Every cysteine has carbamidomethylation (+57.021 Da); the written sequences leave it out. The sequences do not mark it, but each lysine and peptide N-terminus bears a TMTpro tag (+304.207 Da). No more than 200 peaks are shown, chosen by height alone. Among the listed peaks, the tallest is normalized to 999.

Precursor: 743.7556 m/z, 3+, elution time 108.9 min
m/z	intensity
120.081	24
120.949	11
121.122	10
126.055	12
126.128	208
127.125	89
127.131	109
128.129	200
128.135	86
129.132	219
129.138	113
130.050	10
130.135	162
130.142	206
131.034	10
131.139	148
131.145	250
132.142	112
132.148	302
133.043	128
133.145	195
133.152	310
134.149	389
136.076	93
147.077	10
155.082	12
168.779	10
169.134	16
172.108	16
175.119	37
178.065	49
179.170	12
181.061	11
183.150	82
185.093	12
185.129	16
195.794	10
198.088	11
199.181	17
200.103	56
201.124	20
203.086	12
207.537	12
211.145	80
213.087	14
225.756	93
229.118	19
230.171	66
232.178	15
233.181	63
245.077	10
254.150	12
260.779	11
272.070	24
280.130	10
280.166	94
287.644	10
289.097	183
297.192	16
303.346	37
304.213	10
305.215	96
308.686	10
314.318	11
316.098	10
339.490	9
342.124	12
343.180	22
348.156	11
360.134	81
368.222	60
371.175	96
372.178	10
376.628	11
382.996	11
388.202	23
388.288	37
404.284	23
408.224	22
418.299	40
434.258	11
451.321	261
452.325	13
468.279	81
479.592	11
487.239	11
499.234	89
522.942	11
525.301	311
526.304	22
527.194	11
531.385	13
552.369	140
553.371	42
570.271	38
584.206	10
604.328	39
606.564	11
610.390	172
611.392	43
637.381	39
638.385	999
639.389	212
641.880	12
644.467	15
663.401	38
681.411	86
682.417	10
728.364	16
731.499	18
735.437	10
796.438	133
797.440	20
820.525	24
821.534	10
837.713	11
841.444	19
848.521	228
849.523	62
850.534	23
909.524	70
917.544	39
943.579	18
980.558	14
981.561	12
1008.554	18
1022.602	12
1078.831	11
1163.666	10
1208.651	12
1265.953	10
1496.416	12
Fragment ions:
451.321,y1
552.369,y2
681.411,y3
796.438,y4
909.524,y5
1022.602,y6
468.279,b1
525.301,b2
638.385,b3
735.437,b4
848.521,b5
1008.554,b6
663.401,y3-H2O
610.390,a3
820.525,a5
980.558,a6
172.108,internal QA-CO
183.150,internal IP-CO
185.129,internal AI
200.103,internal QA
201.124,internal LD-CO
211.145,internal IP
229.118,internal LD
245.077,internal DE
289.097,internal CQ
360.134,internal CQA
371.175,internal PLC
499.234,internal PLCQ
570.271,internal PLCQA
133.043,immonium C(cam)
136.076,immonium Y
305.215,whole tag
126.128,tag reporter
127.125,tag reporter
127.131,tag reporter
128.129,tag reporter
128.135,tag reporter
129.132,tag reporter
129.138,tag reporter
130.135,tag reporter
130.142,tag reporter
131.139,tag reporter
131.145,tag reporter
132.142,tag reporter
132.148,tag reporter
133.145,tag reporter
133.152,tag reporter
134.149,tag reporter
372.178,internal PLC 13C
452.325,y1 13C
526.304,b2 13C
553.371,y2 13C
611.392,a3 13C
639.389,b3 13C
682.417,y3 13C
797.440,y4 13C
821.534,a5 13C
849.523,b5 13C
850.534,b5 13C2
981.561,a6 13C
Likeliest peptide: YGIPLCQAILDETK (confidence 0.99)
Modified residues: only the fixed ones
Molecular formula: C88[13C]14H167N19[15N]4O29S
Calculated monoisotopic mass: 2228.2372 Da
Error: +3.5 ppm
Backbone bonds with an ion: 12 of 13
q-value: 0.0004
Observed mass: 2228.245 Da
Stretches of unproven order: Q7-A8

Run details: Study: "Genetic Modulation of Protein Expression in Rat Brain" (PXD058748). Species sampled: Rattus norvegicus. Conditions of this sample: material: whole brain. Digestion: trypsin. MS instrument: Orbitrap Fusion | fragmentation: HCD.